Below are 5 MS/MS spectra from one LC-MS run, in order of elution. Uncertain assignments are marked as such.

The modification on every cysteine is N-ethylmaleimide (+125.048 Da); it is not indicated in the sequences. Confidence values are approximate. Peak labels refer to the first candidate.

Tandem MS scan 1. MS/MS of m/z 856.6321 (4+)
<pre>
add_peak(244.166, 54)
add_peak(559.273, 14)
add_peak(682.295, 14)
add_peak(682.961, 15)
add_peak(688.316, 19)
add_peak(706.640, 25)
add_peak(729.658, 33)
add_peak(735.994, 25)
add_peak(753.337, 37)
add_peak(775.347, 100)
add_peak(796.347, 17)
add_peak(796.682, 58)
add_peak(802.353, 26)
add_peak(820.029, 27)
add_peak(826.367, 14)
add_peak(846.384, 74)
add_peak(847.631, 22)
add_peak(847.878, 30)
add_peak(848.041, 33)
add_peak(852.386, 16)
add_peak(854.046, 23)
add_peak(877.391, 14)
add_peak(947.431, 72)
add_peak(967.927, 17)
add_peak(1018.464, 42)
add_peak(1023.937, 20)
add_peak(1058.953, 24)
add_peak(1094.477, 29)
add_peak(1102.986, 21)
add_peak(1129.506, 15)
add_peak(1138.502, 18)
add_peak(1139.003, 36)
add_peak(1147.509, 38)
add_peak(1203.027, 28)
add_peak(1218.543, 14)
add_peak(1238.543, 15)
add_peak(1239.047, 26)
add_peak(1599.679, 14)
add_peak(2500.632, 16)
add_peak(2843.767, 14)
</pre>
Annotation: y2 244.166, y5 559.273, y6 688.316, y21³⁺ 729.658, y7 775.347, b22³⁺ 802.353, y8 846.384, y9 947.431, y10 1018.464, b19-NH3²⁺ 1058.953, b20-NH3²⁺ 1094.477, b20²⁺ 1102.986, y11-H2O 1129.506, b21²⁺ 1138.502, b21²⁺ 13C 1139.003, y11 1147.509, b22²⁺ 1203.027, y12 1218.543, b23²⁺ 1238.543, b23²⁺ 13C 1239.047
Proposed sequence: QAAAEENQEHKEHM(+15.99)GQVEAAAEATASEDAEPK isolated at M+1 85%; or anything else 15%
Mods: oxidation on M14
Theoretical neutral mass: 3421.4964 Da
Bonds covered: 10 of 31
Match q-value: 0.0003
Organism: Drosophila melanogaster

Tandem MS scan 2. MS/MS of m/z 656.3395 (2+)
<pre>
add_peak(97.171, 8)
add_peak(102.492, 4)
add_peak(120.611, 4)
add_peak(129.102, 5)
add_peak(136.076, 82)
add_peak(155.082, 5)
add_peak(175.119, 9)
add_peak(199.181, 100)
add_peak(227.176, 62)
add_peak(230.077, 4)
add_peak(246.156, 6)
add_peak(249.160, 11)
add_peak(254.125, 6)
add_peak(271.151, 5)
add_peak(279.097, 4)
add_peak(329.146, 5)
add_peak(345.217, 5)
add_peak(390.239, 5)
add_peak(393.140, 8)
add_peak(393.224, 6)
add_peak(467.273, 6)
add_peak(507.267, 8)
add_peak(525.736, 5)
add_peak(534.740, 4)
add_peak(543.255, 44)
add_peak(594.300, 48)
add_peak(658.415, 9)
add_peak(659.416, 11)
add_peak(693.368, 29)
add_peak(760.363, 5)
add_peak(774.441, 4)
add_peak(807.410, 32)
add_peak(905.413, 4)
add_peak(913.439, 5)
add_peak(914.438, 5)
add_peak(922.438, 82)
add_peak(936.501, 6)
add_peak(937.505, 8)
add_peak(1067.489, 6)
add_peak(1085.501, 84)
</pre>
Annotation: immonium Y 136.076, y1 175.119, a2 199.181, b2 227.176, internal N(+0.98)N 230.077, y2 246.156, internal YN(+0.98) 279.097, internal N(+0.98)NV 329.146, b3 390.239, internal YN(+0.98)N 393.140, y3 393.224, y4 507.267, y9-NH3²⁺ 534.740, y9²⁺ 543.255, y5 594.300, y6 693.368, y7 807.410, y8-NH3 905.413, y8 922.438, y9-H2O 1067.489, y9 1085.501
Proposed sequence: LLYN(+0.98)NVSNFAR 99%
Mods: deamidation on N4
Theoretical neutral mass: 1310.6619 Da
Bonds covered: 9 of 10
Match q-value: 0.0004
Organism: Drosophila melanogaster

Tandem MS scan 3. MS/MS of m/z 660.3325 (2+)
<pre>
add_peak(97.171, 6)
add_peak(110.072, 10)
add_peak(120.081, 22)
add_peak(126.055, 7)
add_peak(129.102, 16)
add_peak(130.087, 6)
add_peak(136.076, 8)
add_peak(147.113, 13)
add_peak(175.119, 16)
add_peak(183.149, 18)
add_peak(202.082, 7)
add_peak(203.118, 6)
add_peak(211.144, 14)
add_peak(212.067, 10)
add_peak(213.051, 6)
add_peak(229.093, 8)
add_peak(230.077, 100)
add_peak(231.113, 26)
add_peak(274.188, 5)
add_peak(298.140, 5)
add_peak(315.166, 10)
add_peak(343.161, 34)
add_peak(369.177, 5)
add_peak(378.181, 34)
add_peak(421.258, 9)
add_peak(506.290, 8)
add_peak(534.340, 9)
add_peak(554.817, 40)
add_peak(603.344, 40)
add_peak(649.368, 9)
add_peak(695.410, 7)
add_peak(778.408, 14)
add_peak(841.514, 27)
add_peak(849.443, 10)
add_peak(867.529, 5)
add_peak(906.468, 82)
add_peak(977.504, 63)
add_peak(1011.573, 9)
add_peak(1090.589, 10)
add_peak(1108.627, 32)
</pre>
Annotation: immonium F 120.081, y1 175.119, a2 202.082, b2-H2O 212.067, b2-NH3 213.051, b2 230.077, y2 274.188, a3 315.166, b3 343.161, y3 421.258, y4 534.340, y5 649.368, y6 778.408, y7 849.443, y8 906.468, y9 977.504, y10 1090.589
Proposed sequence: N(+0.98)NLAGAEDLFVR 55%; or NN(+0.98)LAGAEDLFVR 45%
Same sequence; the site is what is uncertain.
Organism: Drosophila melanogaster

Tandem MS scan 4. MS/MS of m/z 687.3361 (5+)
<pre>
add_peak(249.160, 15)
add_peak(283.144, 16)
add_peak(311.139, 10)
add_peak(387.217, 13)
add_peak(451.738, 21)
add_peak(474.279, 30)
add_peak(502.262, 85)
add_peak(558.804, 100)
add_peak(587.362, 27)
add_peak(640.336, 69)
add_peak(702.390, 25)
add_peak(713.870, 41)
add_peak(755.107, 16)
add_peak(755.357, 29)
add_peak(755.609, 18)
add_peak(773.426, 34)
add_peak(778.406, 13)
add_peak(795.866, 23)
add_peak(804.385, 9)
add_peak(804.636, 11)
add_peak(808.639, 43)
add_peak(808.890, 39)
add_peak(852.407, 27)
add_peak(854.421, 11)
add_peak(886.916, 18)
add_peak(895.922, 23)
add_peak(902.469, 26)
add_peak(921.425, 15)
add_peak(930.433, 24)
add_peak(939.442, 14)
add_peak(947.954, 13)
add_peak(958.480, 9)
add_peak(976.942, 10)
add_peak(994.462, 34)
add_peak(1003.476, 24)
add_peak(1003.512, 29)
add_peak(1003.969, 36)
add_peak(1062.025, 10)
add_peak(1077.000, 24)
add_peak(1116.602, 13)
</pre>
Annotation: internal FY-CO 283.144, internal FY 311.139, y7²⁺ 387.217, y8²⁺ 451.738, y4 474.279, y9²⁺ 502.262, y10²⁺ 558.804, y5 587.362, y11²⁺ 640.336, y6 702.390, y12²⁺ 713.870, y7 773.426, b14²⁺ 795.866, b15²⁺ 852.407, b16-H2O²⁺ 886.916, b16²⁺ 895.922, y8 902.469, b17-H2O²⁺ 930.433, b17²⁺ 939.442, b18-H2O²⁺ 994.462, b18²⁺ 1003.476, y9 1003.512, b18²⁺ 13C 1003.969, b19²⁺ 1077.000, y10 1116.602
Proposed sequence: SITLHDTATCGLHDLSSQFYLTEADIGKNR isolated at M+1 90%
Mods: only the fixed ones
Theoretical neutral mass: 3430.6463 Da
Bonds covered: 13 of 29
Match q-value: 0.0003
Organism: Drosophila melanogaster

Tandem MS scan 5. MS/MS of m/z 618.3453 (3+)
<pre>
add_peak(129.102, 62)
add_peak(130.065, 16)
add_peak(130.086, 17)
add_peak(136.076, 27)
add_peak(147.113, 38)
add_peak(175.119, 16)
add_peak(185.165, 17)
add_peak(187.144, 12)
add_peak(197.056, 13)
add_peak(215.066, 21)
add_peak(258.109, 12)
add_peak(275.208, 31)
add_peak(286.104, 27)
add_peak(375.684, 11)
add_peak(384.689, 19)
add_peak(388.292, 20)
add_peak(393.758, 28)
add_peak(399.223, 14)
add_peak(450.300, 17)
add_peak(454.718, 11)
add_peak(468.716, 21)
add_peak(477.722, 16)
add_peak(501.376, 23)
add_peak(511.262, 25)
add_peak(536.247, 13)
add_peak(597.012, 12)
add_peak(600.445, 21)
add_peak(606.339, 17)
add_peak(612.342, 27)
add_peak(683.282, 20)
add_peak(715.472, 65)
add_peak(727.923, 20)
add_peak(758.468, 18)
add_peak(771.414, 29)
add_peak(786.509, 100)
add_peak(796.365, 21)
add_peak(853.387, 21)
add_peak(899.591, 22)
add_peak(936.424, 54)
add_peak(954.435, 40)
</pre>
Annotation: y1-H2O 129.102, y1-NH3 130.086, y1 147.113, b2-H2O 197.056, b2 215.066, a3 258.109, y2 275.208, b3 286.104, y3 388.292, y7²⁺ 393.758, internal LADV 399.223, y8²⁺ 450.300, b9-H2O²⁺ 468.716, b9²⁺ 477.722, y4 501.376, b5 536.247, precursor-CH4SO³⁺ 597.012, y5 600.445, precursor-H2O³⁺ 612.342, b6 683.282, y6 715.472, y13²⁺ 727.923, y7 786.509, b7 796.365, b8 853.387, y8 899.591, b9-H2O 936.424, b9 954.435
Proposed sequence: (+42.01)-DGALHM(+15.99)IGTLADVLLKK 90%
Mods: acetylation on the N-terminus and oxidation on M6
Theoretical neutral mass: 1852.0128 Da
Bonds covered: 15 of 16
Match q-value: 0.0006
Organism: Drosophila melanogaster

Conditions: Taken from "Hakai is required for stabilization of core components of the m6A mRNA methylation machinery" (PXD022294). Sample from Drosophila melanogaster. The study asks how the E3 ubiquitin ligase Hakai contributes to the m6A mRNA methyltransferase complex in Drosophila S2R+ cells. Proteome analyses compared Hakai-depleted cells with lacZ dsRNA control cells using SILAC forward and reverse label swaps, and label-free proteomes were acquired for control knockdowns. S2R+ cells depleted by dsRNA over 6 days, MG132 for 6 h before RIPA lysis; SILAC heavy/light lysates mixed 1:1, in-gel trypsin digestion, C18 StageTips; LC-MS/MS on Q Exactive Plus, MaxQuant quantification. The sample: strain: S2R+; material: cells; genotype: control knockdown (lacZ dsRNA). Cleavage enzyme: trypsin. Precursors were fragmented using HCD; instrument: Q Exactive Plus.